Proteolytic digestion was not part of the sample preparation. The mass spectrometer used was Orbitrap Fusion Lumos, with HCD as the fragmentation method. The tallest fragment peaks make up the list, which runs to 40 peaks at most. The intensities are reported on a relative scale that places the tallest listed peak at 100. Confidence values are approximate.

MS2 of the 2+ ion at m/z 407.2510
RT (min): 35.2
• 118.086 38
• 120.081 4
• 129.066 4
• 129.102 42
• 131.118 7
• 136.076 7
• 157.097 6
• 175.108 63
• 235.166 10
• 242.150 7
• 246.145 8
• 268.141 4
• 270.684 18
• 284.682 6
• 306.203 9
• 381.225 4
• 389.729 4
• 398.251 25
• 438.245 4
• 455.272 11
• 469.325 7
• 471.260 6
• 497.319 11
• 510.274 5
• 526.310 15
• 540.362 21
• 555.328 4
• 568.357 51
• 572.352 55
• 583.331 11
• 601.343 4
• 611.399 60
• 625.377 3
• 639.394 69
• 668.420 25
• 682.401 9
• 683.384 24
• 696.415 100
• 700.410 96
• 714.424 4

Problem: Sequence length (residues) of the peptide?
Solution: Its length is 8 residues.

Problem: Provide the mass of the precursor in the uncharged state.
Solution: The neutral mass is 812.487 Da, from (m/z − 1.00728) × 2.

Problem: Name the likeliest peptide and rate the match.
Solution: IQRVAAGV (99%)

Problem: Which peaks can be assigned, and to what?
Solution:
- 118.086: y1
- 175.108: y2
- 246.145: y3
- 572.352: y6
- 700.410: y7
- 242.150: b2
- 398.251: b3
- 497.319: b4
- 568.357: b5
- 284.682: b5++
- 639.394: b6
- 696.415: b7
- 157.097: y2-H2O
- 555.328: y6-NH3
- 683.384: y7-NH3
- 381.225: b3-NH3
- 469.325: a4
- 540.362: a5
- 611.399: a6
- 668.420: a7
- 129.066: int. AG
- 455.272: int. QRVA